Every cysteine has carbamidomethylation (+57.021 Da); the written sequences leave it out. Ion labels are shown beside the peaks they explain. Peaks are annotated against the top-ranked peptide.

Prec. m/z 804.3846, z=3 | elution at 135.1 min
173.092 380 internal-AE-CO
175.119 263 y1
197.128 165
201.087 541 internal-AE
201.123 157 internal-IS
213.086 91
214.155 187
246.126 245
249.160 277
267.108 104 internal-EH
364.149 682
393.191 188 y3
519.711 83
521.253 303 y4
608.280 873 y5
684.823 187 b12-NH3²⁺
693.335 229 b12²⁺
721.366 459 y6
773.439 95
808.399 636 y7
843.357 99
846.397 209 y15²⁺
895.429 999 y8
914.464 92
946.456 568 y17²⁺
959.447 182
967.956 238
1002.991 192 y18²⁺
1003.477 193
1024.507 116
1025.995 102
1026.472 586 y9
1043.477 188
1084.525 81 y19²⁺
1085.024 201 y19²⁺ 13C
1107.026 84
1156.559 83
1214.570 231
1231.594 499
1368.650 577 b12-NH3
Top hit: [Carbamyl]-AEYISLAEHEAKMSSLSQSMR
ID confidence: 65%
Alternative assignments: AEYISLAEHEAK[Carbamyl]MSSLSQSMR 30%
Protein: Uveal autoantigen with coiled-coil domains and ankyrin repeats (UACA, Q9BZF9); Species: Homo sapiens; Precursor neutral mass: 2410.132 Da

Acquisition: Organism: Homo sapiens. Recorded for this sample: strain: LoVo. The protein sample was treated with trypsin for digestion. Peptide fragmentation: HCD.